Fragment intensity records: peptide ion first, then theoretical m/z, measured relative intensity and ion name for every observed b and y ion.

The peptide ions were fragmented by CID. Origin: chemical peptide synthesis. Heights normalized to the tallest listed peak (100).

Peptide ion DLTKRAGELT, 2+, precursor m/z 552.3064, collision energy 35
229.12(16) <b2>
233.15(5) <y2>
330.17(8) <b3>
343.20(3) <b6^2>
362.19(1) <y3>
387.73(7) <y7^2>
419.21(2) <y4>
436.24(19) <b8^2>
438.25(59) <y8^2>
458.26(1) <b4>
490.25(3) <y5>
492.78(73) <b9^2>
494.79(100) <y9^2>
614.36(11) <b5>
646.35(29) <y6>
685.40(8) <b6>
742.42(6) <b7>
774.45(25) <y7>
871.46(21) <b8>
875.49(34) <y8>
984.55(7) <b9>
988.58(1) <y9>

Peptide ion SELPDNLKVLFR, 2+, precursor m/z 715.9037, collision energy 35
217.08(5) <b2>
322.19(2) <y2>
330.17(4) <b3>
388.26(1) <y6^2>
427.22(1) <b4>
435.27(8) <y3>
445.28(5) <y7^2>
449.24(1) <b8^2>
502.80(3) <y8^2>
534.34(11) <y4>
542.25(6) <b5>
551.32(100) <y9^2>
555.31(1) <b10^2>
607.87(66) <y10^2>
656.29(1) <b6>
662.43(10) <y5>
672.39(1) <y11^2>
769.37(2) <b7>
775.52(3) <y6>
889.56(9) <y7>
897.47(1) <b8>
996.54(5) <b9>
1004.59(3) <y8>
1101.64(38) <y9>
1109.62(2) <b10>
1214.73(2) <y10>
1256.69(2) <b11>

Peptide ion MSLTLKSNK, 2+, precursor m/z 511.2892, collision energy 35
147.11(1) <y1>
219.08(19) <b2>
238.65(1) <y4^2>
261.16(4) <y2>
295.19(2) <y5^2>
332.16(8) <b3>
345.71(8) <y6^2>
348.19(35) <y3>
402.25(80) <y7^2>
433.21(15) <b4>
438.24(2) <b8^2>
445.77(78) <y8^2>
476.28(35) <y4>
546.30(8) <b5>
589.37(49) <y5>
674.39(7) <b6>
690.41(100) <y6>
761.42(6) <b7>
803.50(54) <y7>
875.47(15) <b8>
890.53(47) <y8>